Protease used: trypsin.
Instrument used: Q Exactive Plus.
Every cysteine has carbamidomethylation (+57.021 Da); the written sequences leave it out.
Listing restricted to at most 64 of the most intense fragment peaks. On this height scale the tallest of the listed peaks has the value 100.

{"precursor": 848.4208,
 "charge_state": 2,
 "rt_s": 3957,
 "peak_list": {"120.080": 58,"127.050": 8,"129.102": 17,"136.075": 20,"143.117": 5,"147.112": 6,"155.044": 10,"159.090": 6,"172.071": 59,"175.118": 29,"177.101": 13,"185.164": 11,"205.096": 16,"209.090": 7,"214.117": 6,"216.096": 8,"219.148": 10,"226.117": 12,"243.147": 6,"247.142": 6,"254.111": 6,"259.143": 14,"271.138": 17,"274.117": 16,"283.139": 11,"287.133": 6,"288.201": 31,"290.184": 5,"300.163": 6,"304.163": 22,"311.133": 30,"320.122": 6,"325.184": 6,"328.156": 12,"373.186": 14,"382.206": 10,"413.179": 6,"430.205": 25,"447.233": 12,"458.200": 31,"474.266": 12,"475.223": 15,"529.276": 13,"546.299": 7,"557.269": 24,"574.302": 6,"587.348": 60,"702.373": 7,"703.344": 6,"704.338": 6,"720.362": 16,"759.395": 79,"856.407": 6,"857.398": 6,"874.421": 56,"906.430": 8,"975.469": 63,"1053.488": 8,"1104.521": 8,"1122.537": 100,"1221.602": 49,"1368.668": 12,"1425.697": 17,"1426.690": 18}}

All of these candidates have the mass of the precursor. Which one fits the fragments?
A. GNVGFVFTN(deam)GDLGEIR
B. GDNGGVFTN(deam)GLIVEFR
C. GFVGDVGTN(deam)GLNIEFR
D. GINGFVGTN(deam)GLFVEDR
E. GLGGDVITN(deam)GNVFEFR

Option: A; peptide: GNVGFVFTN(deam)GDLGEIR. Number of matched b and y ions: 16 for A, 1 for B, 3 for C, 1 for D and 1 for E.

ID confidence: 0.99
Ion assignments:
m/z 120.080: immonium F
m/z 155.044: b2-NH3
m/z 172.071: b2
m/z 175.118: y1
m/z 177.101: GF-CO internal
m/z 205.096: GF internal
m/z 214.117: NV internal
m/z 219.148: FV-CO internal
m/z 243.147: a3
m/z 247.142: FV internal
m/z 254.111: b3-NH3
m/z 271.138: b3
m/z 288.201: y2
m/z 300.163: a4
m/z 304.163: VGF internal
m/z 311.133: b4-NH3
m/z 328.156: b4
m/z 447.233: a5
m/z 458.200: b5-NH3
m/z 474.266: y4
m/z 475.223: b5
m/z 557.269: b6-NH3
m/z 587.348: y5
m/z 702.373: y6
m/z 704.338: b7-NH3
m/z 759.395: y7
m/z 856.407: y8-H2O
m/z 857.398: y8-NH3
m/z 874.421: y8
m/z 975.469: y9
m/z 1104.521: y10-H2O
m/z 1122.537: y10
m/z 1221.602: y11
m/z 1368.668: y12
m/z 1425.697: y13
m/z 1426.690: y13 13C